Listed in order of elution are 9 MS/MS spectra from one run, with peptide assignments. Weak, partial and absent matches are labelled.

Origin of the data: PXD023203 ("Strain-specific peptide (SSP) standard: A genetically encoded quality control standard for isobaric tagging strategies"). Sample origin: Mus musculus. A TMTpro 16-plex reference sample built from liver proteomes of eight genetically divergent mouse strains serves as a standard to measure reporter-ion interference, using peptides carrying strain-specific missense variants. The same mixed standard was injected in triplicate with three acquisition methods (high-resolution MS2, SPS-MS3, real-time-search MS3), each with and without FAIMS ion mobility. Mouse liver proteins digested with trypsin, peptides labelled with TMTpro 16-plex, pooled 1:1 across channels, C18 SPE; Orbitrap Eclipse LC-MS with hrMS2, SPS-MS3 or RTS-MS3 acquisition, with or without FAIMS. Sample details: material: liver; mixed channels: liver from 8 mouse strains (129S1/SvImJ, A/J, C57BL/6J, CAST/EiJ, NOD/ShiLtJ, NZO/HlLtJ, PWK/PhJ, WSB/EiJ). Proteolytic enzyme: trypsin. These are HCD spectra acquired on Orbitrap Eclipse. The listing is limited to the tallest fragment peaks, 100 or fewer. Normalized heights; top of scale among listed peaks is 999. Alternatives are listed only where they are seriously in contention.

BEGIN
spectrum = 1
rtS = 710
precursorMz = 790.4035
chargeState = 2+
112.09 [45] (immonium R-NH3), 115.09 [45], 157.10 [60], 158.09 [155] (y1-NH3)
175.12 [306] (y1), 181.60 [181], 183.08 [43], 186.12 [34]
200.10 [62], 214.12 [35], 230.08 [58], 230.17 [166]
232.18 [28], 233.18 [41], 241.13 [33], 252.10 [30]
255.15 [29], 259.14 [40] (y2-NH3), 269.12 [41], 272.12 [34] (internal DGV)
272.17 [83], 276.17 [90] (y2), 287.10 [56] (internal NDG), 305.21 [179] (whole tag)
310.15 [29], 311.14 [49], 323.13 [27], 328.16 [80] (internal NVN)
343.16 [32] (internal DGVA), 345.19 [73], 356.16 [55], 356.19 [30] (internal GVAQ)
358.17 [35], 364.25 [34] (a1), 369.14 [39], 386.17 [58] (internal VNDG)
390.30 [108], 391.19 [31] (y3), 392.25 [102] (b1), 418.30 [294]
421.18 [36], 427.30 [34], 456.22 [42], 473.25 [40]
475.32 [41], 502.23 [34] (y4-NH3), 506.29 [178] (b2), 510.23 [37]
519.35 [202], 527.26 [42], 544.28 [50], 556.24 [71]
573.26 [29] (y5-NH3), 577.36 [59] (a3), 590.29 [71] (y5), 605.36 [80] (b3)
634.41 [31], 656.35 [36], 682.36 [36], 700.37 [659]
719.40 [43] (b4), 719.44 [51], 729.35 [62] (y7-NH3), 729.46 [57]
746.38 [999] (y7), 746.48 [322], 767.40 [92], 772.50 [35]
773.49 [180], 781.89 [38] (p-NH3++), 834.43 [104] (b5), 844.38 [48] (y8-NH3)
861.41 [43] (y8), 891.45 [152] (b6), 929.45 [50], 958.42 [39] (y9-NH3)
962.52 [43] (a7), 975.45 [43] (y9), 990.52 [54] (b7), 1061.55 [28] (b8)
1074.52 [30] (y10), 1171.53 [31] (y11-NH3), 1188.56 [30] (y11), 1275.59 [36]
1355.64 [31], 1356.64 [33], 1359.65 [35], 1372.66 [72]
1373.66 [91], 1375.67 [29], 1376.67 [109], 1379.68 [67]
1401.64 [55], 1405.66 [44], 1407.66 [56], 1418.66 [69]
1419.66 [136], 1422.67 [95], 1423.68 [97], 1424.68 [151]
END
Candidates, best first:
1) [+304.2071]-SNVNDGVAQS[+27.9949]TR | good, 90%
Modifications: a TMTpro tag on the N-terminus and formylation on S10
Taxon: Mus musculus
Precursor neutral mass: 1578.792 Da
Residues the ladder does not order: none

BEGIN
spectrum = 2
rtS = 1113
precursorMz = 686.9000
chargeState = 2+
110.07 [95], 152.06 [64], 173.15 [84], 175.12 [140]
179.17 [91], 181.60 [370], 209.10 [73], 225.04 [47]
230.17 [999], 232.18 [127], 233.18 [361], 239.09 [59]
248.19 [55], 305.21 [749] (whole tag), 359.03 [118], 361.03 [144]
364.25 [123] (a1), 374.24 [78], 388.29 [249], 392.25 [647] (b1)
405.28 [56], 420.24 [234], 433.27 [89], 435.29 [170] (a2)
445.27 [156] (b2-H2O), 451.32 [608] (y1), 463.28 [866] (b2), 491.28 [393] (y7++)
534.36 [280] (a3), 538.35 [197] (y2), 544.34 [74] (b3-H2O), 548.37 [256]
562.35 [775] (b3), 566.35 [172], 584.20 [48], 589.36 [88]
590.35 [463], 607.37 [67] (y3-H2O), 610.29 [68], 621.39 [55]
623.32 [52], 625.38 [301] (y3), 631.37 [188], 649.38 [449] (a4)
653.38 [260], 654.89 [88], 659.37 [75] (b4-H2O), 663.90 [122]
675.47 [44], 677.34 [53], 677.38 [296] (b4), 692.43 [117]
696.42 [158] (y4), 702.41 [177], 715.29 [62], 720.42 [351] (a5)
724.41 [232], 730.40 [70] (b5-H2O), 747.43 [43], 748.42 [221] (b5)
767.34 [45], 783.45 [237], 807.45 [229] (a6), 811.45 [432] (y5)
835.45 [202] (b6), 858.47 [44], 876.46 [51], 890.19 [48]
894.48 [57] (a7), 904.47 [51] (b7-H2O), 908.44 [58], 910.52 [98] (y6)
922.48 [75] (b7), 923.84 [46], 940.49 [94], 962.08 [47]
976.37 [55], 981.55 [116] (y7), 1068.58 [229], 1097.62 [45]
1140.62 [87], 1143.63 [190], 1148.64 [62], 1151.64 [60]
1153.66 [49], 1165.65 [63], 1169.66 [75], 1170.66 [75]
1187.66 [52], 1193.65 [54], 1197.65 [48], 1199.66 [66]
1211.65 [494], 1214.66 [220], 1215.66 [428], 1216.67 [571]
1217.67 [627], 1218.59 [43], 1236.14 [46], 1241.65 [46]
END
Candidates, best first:
1) [+304.2071]-SAVS[+27.9949]ASSK[+304.2071] | tentative, 60%
2) [+304.2071]-SAVSASS[+27.9949]K[+304.2071] | speculative, 15%
3) [+304.2071]-SAVSAS[+27.9949]SK[+304.2071] | speculative, 15%
The peaks do not settle the modification site.
Taxon: Mus musculus
Precursor neutral mass: 1371.785 Da

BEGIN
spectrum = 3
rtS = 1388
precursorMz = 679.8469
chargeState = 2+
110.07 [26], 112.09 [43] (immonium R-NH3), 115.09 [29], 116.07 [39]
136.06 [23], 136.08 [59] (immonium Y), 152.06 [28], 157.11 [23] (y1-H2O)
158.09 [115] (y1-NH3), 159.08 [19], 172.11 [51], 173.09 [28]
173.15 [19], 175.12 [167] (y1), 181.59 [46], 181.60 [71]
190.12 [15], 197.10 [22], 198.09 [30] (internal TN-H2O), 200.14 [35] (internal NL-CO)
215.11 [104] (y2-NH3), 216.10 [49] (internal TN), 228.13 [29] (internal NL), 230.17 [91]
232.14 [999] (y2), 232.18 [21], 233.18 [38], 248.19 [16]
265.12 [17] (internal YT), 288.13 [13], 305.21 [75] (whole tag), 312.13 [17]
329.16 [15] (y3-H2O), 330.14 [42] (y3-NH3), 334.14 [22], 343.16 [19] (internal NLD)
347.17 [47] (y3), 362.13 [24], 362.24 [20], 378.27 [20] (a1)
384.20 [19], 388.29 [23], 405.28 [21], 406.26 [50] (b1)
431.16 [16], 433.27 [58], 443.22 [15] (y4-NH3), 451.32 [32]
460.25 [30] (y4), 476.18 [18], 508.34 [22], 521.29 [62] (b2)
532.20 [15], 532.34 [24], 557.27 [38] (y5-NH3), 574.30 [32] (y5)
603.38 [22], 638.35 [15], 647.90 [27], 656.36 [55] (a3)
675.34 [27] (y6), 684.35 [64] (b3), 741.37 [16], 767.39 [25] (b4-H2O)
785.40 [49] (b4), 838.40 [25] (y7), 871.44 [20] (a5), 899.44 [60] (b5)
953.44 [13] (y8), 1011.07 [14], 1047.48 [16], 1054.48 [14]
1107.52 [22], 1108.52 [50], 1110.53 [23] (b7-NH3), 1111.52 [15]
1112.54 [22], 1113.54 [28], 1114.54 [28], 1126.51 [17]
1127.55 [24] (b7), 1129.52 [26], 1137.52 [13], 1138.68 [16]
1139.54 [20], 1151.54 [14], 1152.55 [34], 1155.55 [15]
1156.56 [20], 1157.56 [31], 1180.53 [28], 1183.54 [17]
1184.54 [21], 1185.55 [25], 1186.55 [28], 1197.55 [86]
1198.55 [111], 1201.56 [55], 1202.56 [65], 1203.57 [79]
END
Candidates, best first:
1) [+304.2071]-TS[+27.9949]YTNLDGR | good, 90%
Modifications: a TMTpro tag on the N-terminus and formylation on S2
Taxon: Mus musculus
Precursor neutral mass: 1357.679 Da
Residues the ladder does not order: none

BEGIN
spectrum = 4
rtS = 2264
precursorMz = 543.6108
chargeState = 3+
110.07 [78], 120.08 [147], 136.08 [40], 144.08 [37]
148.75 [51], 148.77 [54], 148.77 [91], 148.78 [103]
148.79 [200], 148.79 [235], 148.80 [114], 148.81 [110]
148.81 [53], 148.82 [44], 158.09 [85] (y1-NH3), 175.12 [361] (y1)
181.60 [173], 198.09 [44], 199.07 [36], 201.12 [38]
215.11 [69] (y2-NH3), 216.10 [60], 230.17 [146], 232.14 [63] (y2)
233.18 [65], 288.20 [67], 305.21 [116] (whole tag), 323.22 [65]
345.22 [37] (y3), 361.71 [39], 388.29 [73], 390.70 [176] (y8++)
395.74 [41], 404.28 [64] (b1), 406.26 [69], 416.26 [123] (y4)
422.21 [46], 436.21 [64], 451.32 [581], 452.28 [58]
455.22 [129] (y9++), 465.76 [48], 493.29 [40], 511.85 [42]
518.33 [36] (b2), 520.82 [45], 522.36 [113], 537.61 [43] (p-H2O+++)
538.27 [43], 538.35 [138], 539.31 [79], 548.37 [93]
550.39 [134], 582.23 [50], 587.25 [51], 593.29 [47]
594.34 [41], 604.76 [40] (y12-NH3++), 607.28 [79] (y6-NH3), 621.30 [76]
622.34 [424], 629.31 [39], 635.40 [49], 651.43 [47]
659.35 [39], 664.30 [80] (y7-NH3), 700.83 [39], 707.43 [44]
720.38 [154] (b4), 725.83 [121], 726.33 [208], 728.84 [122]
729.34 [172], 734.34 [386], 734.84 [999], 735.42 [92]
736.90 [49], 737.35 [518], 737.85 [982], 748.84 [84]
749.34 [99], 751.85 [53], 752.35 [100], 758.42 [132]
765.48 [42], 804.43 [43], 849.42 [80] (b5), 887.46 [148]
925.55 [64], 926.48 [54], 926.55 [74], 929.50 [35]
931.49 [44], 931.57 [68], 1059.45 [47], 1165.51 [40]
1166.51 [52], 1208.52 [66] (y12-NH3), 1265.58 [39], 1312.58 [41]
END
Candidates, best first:
1) [+304.2071]-VNSDEVGGEALGR and a sodium ion in place of a proton (+21.982 Da), position not fixed by the fragments | tentative, 40%
2) other | tentative, 60%
Precursor neutral mass: 1627.811 Da

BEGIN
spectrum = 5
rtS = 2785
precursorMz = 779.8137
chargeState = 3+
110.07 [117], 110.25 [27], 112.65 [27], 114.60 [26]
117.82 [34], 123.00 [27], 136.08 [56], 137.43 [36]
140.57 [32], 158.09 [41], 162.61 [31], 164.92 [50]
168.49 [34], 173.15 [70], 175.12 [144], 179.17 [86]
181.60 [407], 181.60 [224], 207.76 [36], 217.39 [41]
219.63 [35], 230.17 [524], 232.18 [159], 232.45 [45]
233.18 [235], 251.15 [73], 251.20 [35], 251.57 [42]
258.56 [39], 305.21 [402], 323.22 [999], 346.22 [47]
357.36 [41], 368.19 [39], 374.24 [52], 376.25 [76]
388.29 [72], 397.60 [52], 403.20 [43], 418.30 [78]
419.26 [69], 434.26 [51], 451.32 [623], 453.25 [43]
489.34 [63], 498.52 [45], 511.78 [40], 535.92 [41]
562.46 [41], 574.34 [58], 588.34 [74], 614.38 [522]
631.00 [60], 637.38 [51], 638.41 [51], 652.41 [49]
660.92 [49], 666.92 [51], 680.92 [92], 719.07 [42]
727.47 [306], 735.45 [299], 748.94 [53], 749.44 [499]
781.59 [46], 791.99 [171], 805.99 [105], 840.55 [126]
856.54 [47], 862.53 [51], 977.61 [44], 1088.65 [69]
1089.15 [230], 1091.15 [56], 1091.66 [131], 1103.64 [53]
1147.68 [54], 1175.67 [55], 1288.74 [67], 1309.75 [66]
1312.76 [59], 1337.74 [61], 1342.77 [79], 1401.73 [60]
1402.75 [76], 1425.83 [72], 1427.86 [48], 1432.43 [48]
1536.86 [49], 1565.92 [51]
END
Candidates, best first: unknown
Precursor neutral mass: 2336.419 Da

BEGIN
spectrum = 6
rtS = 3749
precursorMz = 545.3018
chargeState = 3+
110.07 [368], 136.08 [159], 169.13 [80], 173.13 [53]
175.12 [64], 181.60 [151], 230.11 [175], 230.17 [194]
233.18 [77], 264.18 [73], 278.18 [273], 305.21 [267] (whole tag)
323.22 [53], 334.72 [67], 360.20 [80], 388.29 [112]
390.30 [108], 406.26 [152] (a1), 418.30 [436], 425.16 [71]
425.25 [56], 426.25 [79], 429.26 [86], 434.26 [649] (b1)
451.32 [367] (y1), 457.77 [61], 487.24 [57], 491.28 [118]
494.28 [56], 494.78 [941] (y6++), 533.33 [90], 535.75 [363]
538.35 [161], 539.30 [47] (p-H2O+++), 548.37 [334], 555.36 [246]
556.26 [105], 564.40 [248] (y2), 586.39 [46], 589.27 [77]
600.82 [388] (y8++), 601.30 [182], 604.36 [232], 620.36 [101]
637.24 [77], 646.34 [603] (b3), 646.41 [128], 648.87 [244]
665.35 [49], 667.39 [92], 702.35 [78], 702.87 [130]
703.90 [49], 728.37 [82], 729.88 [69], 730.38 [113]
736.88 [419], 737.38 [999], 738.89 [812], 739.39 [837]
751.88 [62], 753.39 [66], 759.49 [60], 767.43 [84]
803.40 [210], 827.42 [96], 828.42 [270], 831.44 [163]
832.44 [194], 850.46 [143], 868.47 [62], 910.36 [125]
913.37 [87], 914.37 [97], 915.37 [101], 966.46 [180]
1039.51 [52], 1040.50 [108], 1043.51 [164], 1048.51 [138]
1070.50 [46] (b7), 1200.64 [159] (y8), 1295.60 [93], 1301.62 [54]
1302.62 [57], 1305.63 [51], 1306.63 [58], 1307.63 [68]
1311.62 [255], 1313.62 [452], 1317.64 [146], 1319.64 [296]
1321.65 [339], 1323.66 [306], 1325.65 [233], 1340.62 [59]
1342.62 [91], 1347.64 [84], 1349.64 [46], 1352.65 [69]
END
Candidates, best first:
1) [+304.2071]-EPDLSSDIK[+304.2071] with a sodium ion in place of a proton (+21.982 Da) (unlocalised) | good, 90%
Precursor neutral mass: 1632.884 Da

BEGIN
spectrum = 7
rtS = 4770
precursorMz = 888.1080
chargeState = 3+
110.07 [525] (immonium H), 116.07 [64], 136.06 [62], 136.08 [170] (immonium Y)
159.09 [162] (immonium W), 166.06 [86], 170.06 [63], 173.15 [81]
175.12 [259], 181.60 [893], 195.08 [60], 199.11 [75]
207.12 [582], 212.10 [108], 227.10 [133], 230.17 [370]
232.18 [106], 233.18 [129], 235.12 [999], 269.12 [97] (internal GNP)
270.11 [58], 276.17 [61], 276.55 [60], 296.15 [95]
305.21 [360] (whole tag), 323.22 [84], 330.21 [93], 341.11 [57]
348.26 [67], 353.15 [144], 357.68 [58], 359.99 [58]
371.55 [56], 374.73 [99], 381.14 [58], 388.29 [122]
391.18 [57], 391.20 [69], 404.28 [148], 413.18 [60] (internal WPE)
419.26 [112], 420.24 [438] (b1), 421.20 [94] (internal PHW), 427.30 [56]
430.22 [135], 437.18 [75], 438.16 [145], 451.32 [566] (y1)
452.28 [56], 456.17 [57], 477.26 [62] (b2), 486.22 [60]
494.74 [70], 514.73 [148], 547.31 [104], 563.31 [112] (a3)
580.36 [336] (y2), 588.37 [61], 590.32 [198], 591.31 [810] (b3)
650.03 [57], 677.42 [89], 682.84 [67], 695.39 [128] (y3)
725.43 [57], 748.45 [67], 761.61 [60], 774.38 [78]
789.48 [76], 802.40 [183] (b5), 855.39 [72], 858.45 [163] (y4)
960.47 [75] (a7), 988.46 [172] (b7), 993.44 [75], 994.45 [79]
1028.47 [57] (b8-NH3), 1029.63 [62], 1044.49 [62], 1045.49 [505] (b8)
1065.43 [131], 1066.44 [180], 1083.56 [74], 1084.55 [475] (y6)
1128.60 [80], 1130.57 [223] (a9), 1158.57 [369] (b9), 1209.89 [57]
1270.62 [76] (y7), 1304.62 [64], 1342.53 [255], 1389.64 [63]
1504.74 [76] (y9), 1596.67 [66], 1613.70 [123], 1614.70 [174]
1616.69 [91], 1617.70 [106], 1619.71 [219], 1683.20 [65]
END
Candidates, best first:
1) [+304.2071]-N[+0.9840]GNPNGEGLPHWPEYDEK[+304.2071] | good, 95%
Modifications: a TMTpro tag on the N-terminus, deamidation on N1 and a TMTpro tag on K18
Taxon: Mus musculus
Precursor neutral mass: 2661.302 Da
Residues the ladder does not order: P4-N5, G6-E7, P10-H11, P13-E14

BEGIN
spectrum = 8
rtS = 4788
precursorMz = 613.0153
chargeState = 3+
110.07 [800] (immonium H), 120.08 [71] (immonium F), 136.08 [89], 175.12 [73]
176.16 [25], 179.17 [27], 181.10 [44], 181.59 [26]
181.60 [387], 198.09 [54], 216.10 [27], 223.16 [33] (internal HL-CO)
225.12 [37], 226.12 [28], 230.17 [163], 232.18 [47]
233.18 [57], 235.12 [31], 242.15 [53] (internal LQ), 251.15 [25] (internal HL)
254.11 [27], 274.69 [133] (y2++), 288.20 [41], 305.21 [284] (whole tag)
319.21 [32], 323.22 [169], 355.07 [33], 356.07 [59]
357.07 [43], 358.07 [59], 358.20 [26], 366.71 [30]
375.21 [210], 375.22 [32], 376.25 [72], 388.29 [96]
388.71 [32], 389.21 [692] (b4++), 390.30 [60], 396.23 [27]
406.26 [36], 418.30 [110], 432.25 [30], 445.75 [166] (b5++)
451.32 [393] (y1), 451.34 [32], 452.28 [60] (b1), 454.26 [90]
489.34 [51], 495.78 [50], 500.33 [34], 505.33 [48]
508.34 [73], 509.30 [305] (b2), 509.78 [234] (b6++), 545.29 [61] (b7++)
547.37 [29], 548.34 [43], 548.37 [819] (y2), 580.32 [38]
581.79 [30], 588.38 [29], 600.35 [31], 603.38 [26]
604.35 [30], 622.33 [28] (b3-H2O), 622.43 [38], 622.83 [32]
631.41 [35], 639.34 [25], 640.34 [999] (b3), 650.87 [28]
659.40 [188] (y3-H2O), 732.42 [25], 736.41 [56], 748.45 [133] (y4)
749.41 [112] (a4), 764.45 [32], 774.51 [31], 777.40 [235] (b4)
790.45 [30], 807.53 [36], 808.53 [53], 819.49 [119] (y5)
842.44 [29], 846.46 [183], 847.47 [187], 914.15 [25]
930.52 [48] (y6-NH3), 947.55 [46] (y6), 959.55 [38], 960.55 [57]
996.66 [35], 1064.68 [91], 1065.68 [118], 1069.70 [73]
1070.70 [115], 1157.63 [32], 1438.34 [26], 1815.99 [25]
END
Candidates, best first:
1) [+304.2071]-FGMHLQAAT[+27.9949]PK[+304.2071] | good, 85%
2) other | speculative, 15%
Modifications: a TMTpro tag on the N-terminus, formylation on T9 and a TMTpro tag on K11
Taxon: Mus musculus
Precursor neutral mass: 1836.024 Da
Residues the ladder does not order: A8-T9

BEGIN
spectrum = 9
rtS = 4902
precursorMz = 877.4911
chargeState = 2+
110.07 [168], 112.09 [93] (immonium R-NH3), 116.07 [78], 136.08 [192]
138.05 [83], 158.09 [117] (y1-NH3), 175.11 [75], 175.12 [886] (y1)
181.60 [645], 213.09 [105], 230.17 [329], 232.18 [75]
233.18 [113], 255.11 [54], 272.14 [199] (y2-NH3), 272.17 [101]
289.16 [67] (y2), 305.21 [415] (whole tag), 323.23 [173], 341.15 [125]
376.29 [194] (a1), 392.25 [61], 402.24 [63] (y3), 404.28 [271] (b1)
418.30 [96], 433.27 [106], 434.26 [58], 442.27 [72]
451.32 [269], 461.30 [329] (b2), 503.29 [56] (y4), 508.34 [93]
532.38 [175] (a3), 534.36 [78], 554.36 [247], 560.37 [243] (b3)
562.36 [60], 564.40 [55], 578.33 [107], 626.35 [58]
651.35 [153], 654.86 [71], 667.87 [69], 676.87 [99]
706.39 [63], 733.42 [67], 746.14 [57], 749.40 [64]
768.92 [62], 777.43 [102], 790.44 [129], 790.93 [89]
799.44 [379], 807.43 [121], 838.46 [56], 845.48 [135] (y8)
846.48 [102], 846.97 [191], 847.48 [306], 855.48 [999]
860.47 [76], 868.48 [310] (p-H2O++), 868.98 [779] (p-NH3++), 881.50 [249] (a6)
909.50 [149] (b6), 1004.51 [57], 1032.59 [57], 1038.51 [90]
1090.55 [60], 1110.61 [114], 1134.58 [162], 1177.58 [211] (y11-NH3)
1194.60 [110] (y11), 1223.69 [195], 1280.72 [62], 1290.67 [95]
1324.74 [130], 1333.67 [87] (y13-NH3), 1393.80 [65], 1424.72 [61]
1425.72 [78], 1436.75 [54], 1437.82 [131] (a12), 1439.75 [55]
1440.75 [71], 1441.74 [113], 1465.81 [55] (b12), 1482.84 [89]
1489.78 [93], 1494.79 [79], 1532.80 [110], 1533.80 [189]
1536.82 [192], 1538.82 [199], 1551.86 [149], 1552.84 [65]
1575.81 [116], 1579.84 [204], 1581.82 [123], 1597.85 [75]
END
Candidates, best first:
1) [+304.2071]-VGVPTETGALTLNR and a sodium ion in place of a proton (+21.982 Da), position not fixed by the fragments | good, 90%
Taxon: Mus musculus
Precursor neutral mass: 1752.968 Da